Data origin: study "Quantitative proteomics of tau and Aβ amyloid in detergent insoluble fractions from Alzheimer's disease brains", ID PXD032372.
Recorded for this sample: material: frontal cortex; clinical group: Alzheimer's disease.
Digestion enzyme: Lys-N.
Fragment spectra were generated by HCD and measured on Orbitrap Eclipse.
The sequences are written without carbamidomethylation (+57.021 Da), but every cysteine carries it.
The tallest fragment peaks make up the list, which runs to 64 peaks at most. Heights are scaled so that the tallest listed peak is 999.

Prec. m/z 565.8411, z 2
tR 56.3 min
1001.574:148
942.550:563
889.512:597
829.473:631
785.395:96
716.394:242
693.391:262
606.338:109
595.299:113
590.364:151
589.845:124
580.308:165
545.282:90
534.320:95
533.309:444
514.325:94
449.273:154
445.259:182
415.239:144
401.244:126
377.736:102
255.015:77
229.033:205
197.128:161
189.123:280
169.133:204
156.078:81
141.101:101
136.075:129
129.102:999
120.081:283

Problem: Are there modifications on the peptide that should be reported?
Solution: No reportable modification.

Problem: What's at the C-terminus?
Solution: It is glycine (G).

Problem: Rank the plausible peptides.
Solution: KKSGLSDIILG
Match confidence: confident, 99%
Alternative assignments: none

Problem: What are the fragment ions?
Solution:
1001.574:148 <unknown>
942.550:563 <b9>
889.512:597 <unknown>
829.473:631 <b8>
785.395:96 <unknown>
716.394:242 <b7>
693.391:262 <unknown>
606.338:109 <unknown>
595.299:113 <unknown>
590.364:151 <unknown>
589.845:124 <unknown>
580.308:165 <unknown>
545.282:90 <unknown>
534.320:95 <unknown>
533.309:444 <unknown>
514.325:94 <b5>
449.273:154 <unknown>
445.259:182 <unknown>
415.239:144 <b8^2>
401.244:126 <b4>
377.736:102 <unknown>
255.015:77 <unknown>
229.033:205 <unknown>
197.128:161 <unknown>
189.123:280 <y2>
169.133:204 <unknown>
156.078:81 <unknown>
141.101:101 <unknown>
136.075:129 <unknown>
129.102:999 <unknown>
120.081:283 <unknown>

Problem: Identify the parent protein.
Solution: Epidermal growth factor receptor substrate 15-like 1 (EPS15L1, Q9UBC2), residues 44 to 54.

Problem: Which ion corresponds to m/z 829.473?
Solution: m/z: 829.473 | Ion: b8 | Description: the first 8 residues (KKSGLSDI), charge 1+

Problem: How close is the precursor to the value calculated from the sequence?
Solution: m/z (calc) = 565.8426; error = -2.7 ppm.